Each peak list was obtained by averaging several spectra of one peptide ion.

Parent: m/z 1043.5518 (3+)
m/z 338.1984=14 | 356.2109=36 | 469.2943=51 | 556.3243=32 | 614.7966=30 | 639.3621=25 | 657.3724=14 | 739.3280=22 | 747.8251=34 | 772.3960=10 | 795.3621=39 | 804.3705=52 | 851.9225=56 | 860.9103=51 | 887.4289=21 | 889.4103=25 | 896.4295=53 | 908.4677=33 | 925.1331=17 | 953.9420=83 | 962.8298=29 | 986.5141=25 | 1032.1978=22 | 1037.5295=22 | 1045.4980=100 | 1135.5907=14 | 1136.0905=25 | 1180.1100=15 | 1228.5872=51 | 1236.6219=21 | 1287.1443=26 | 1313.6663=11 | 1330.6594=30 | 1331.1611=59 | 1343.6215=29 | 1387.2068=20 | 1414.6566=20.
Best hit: EIILSTN[+0.9840]SGQIGVLPNHAPINTAVDMGPLR (good, 90%)
Modifications: deamidation on N7
Theoretical neutral mass: 3127.6336 Da
Species: Zea mays
What each peak is: [(851.9225, "y16++"), (908.4677, "y17++"), (986.5141, "y19++"), (1135.5907, "y22++"), (1236.6219, "y24++"), (1287.1443, "y25++"), (1330.6594, "y26++"), (1387.2068, "y27++"), (925.1331, "y27+++"), (962.8298, "y28+++"), (356.2109, "b3"), (469.2943, "b4"), (556.3243, "b5"), (657.3724, "b6"), (772.3960, "b7"), (1313.6663, "b13"), (1136.0905, "b22++"), (338.1984, "b3-H2O"), (639.3621, "b6-H2O"), (1037.5295, "prec-H2O+++"), (1331.1611, "y26++ iso1")]

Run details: The sample was sourced from Zea mays. Ion dissociation was performed by CID.